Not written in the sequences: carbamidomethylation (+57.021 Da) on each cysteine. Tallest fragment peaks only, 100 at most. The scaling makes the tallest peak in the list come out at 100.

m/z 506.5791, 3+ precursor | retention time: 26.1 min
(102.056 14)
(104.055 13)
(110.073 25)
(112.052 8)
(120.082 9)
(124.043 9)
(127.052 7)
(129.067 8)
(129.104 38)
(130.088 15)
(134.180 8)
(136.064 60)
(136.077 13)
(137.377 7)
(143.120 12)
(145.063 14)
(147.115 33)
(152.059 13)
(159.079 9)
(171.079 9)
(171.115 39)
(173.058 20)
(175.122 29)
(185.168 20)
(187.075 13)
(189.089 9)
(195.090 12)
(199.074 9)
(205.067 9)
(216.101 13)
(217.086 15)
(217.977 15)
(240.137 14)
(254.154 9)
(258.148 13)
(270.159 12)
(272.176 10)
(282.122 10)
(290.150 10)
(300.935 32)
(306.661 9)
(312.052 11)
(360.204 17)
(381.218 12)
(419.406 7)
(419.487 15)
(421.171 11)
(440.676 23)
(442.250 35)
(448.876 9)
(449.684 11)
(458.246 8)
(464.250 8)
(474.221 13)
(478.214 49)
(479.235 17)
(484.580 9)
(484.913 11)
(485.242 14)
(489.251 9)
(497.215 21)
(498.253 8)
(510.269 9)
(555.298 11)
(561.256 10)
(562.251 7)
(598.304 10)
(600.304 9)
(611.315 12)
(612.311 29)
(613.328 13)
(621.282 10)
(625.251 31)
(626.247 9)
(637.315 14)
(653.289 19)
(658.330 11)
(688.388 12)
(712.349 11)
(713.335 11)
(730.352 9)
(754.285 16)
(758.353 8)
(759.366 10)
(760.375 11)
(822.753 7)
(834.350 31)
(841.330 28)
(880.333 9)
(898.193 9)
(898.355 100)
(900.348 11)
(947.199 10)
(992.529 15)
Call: VIRDEM(+15.99)M(+15.99)TEYAK (0.90)
Modified residues: oxidation on M6 and oxidation on M7
Precursor error: +16.7 ppm
Share of listed intensity explained: 17%
Cleavages seen: 7 of 11
Protein: Ribonuclease HII (rnhB, A0A1D2LY78)
Location: 204-215
Taxon: Brochothrix thermosphacta
Neutral mass: 1516.715 Da
Explained peaks: {"imm. E": 102.056, "imm. M": 104.055, "y1-H2O": 129.104, "y1-NH3": 130.088, "imm. Y": 136.077, "y1": 147.115, "a2": 185.168, "y3": 381.218, "p-CH4SO(3+)": 485.242, "y4": 510.269, "y5": 611.315, "b5": 613.328, "y10(2+)": 653.289, "y6": 758.353, "p(2+)": 759.366, "b6": 760.375}
Further peaks fit a co-eluting peptide: IGSEMGM(+15.99)DR, 2+, precursor 506.22. Ions: b2 171.115, y1 175.122, b3 258.148, y2 290.150, y5 625.251, y7 841.330, y8 898.355

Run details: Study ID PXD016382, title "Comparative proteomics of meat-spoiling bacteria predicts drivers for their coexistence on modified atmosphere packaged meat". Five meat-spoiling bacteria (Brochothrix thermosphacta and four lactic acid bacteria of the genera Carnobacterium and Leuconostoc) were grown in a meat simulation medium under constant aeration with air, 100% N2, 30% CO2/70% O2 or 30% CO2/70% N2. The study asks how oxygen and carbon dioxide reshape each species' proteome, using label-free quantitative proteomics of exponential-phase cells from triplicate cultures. The sample: material: bacterial cells; medium: meat simulation medium; time: exponential growth phase. Digest: trypsin. Data were collected with HCD fragmentation on Q Exactive HF-X.